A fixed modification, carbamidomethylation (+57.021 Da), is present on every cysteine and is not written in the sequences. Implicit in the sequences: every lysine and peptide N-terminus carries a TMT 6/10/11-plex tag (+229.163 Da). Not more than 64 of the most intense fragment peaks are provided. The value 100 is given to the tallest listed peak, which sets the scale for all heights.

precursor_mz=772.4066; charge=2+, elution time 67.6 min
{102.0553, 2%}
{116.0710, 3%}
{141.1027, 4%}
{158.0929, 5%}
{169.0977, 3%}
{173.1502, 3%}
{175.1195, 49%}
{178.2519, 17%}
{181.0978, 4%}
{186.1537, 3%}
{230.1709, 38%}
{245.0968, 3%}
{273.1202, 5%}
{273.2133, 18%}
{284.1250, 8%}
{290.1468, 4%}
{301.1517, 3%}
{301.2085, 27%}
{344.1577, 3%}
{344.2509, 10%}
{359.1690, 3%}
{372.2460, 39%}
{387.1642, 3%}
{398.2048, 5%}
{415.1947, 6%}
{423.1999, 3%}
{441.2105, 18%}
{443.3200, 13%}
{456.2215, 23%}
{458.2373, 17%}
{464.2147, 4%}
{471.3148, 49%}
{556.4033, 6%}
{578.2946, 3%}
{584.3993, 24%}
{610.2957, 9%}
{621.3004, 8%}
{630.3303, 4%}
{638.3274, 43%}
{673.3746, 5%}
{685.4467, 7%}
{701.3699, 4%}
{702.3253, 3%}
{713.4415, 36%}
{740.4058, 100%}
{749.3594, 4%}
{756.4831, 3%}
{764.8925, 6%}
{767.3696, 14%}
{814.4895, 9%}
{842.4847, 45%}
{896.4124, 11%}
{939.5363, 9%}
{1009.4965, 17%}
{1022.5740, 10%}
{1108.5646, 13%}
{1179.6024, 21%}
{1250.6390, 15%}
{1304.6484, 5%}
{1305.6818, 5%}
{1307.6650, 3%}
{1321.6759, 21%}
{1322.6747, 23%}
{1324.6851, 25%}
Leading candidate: AAVIEEPM[Oxidation]PADR - near certain
Modified residues: oxidation on M8
Chemical formula: C63[13C]4H111N16[15N]O22S
Backbone bonds with an ion: 10 of 11
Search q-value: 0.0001
Protein match: Uncharacterized protein (Dhaf_0589, B8FV09)
Location: 315-326
Observed mass: 1542.799 Da
Order taken from the database: P9-A10
Peak labels: 740.4058 is parent-64^2, 175.1195 is y(1), 471.3148 is b(3), 842.4847 is b(6), 638.3274 is y(6)-64, 372.2460 is b(2), 230.1709 is cleaved tag, 713.4415 is b(5), 301.2085 is b(1), 584.3993 is b(4), 1179.6024 is y(11)-64, 273.2133 is a(1), 441.2105 is y(4)-17, 458.2373 is y(4), 1009.4965 is y(9)-64, 767.3696 is y(7)-64, 1108.5646 is y(10)-64, 443.3200 is a(3), 896.4124 is y(8)-64, 344.2509 is a(2), 1022.5740 is b(8)-64, 814.4895 is a(6), 939.5363 is b(7), 284.1250 is PAD internal, 685.4467 is a(5), 556.4033 is a(4), 158.0929 is y(1)-17, 273.1202 is y(2)-17, 141.1027 is PA-28 internal, 290.1468 is y(2), 702.3253 is y(6), 245.0968 is PM[Oxidation] internal, 169.0977 is PA internal, 344.1577 is y(3)-17, 102.0553 is imm(E)

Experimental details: Sample source (organism): Desulfitobacterium hafniense DCB-2. Cell pellets sonicated, SDS-solubilised, FASP digestion with Lys-C/trypsin, TMT10plex labelling, pooled, OFF-Gel fractionation into 12 fractions; nano RP C18 LC on Orbitrap Fusion Lumos, top-speed DDA with HCD. Peptides were produced with trypsin as the protease. The measurements used Orbitrap Fusion Lumos as the mass spectrometer and HCD for fragmentation.